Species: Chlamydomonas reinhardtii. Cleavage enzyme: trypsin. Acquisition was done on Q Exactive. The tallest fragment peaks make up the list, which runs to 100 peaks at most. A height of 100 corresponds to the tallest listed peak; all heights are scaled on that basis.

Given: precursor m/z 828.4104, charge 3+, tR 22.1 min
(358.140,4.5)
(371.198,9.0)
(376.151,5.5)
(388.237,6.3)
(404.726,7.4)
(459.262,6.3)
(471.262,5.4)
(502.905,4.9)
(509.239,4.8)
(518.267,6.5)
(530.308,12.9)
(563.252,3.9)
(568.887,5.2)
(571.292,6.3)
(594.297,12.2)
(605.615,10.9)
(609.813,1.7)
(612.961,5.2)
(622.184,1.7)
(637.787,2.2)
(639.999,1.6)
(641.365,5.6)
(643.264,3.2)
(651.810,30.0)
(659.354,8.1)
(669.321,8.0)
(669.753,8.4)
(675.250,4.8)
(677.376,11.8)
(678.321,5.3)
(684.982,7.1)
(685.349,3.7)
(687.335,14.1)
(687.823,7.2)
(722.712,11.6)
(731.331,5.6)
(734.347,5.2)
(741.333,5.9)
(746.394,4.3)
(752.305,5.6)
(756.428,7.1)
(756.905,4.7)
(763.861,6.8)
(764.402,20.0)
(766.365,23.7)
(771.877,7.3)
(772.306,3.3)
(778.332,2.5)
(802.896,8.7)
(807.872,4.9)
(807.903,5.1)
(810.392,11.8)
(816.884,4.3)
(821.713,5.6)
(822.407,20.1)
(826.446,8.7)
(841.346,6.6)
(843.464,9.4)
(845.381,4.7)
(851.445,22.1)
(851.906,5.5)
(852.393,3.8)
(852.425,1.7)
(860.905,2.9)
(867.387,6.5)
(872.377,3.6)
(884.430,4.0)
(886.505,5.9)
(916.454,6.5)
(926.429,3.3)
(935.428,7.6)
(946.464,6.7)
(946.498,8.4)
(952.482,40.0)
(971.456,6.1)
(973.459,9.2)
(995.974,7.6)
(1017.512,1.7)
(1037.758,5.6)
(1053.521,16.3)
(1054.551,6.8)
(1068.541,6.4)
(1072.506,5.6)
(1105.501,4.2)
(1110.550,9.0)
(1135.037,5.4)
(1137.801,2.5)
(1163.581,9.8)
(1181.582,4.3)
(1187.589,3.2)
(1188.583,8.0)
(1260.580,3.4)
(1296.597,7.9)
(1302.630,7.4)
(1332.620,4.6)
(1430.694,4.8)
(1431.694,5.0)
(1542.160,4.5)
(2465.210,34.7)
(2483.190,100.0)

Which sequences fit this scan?
ITKDGVAASTDGADAGTTSSFAAGGVR 99%

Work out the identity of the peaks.
| m/z | ion |
|---|---|
| 371.198 | y4-NH3 |
| 388.237 | y4 |
| 459.262 | y5 |
| 518.267 | y11-H2O++ |
| 530.308 | y6 |
| 594.297 | b13++ |
| 651.810 | b14++ |
| 677.376 | y7 |
| 678.321 | b15-H2O++ |
| 687.335 | b15++ |
| 746.394 | y8-H2O |
| 756.428 | b8 |
| 764.402 | y8 |
| 766.365 | b17++ |
| 807.872 | b18-H2O++ |
| 816.884 | b18++ |
| 822.407 | prec-H2O+++ |
| 826.446 | b9-NH3 |
| 843.464 | b9 |
| 851.445 | y9 |
| 851.906 | b19-NH3++ |
| 926.429 | y21-H2O++ |
| 935.428 | y21++ |
| 952.482 | y10 |
| 1053.521 | y11 |
| 1105.501 | b25++ |
| 1110.550 | y12 |
| 1135.037 | y25++ |
| 1163.581 | y13-H2O |
| 1181.582 | y13 |
| 1187.589 | b13 |
| 1296.597 | y14 |
| 1302.630 | b14 |
| 1430.694 | b16 |
| 1431.694 | b16 iso1 |
| 2483.190 | prec |